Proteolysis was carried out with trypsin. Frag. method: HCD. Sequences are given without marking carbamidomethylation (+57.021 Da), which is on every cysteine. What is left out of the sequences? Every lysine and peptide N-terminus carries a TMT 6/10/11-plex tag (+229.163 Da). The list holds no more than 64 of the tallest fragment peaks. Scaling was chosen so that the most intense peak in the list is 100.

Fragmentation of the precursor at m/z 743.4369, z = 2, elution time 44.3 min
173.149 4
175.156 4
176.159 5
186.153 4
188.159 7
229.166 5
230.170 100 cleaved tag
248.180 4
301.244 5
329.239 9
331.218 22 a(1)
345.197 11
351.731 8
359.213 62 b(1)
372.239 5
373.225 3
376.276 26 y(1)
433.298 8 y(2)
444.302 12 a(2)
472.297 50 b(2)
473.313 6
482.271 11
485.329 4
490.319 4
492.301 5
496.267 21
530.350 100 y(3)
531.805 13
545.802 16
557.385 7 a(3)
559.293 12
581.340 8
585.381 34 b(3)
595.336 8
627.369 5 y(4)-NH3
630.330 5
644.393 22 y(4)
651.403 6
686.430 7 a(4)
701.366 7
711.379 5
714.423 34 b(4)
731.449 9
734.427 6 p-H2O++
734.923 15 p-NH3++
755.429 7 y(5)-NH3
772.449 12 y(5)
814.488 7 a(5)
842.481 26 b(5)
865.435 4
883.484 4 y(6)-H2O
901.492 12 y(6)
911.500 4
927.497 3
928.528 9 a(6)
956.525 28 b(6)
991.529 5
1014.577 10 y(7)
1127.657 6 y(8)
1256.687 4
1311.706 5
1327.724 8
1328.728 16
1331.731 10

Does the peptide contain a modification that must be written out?
No, none to report.

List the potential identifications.
ELLEQNPGK
Match probability: 0.99
Also possible: nothing close

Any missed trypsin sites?
None were missed.